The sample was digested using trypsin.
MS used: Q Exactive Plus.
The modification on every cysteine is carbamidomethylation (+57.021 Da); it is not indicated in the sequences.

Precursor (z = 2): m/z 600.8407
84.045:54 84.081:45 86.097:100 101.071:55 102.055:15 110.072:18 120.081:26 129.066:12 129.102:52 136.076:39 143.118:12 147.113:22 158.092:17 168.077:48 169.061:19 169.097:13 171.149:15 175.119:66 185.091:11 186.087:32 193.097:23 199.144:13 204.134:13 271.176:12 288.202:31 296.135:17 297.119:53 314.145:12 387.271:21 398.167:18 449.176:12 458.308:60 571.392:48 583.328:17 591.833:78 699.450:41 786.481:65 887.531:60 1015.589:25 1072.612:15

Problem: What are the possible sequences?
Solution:
* QGQTSQIAVLR (very high)

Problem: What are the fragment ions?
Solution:
mz,ion
175.119,y1 +R
288.202,y2 +L
387.271,y3 +V
458.308,y4 +A
571.392,y5 +I
699.450,y6 +Q
786.481,y7 +S
887.531,y8 +T
1015.589,y9 +Q
1072.612,y10 +G
186.087,b2 +QG
314.145,b3 +Q
271.176,y2-NH3
168.077,b2-H2O
169.061,b2-NH3
296.135,b3-H2O
297.119,b3-NH3
398.167,b4-NH3
101.071,a1
158.092,a2
591.833,p-H2O^2
84.045,immonium Q-NH3
86.097,immonium L/I

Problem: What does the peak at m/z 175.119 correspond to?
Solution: The peak at m/z 175.119 is y1: the last residue (R), charge 1+.

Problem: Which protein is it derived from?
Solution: Hexose transporter 1 (PTTT1_LOCUS12025, A0A8J9X0L5), residues 226 to 236.

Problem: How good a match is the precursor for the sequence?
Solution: Expected m/z 600.8384; deviation +3.8 ppm.